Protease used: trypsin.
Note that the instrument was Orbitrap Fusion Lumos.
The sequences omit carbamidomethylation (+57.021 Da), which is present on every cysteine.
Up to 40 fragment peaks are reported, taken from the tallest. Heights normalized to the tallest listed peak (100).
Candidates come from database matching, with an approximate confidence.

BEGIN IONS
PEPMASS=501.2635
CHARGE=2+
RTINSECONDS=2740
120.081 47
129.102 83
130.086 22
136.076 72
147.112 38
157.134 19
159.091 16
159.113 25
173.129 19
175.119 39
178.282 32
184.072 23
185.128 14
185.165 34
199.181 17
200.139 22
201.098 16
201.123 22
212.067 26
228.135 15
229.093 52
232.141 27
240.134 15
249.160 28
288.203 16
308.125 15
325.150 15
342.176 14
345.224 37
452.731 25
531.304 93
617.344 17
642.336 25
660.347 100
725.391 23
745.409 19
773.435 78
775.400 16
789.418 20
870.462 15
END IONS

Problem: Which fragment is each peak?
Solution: Imm-W = 159.091; y1 = 175.119; int(NL-28) = 200.139; a2 = 201.098; b2-17 = 212.067; int(NL) = 228.135; b2 = 229.093; y2 = 232.141; b3-17 = 325.150; b3 = 342.176; y3 = 345.224; y4 = 531.304; y5-18 = 642.336; y5 = 660.347; y6 = 773.435

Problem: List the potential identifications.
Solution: NNLEWLGR (prob. 99%)

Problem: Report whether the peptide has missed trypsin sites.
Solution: None.

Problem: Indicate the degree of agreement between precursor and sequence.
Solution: The theoretical value, m/z 501.2618, yields a relative error of +3.4 ppm.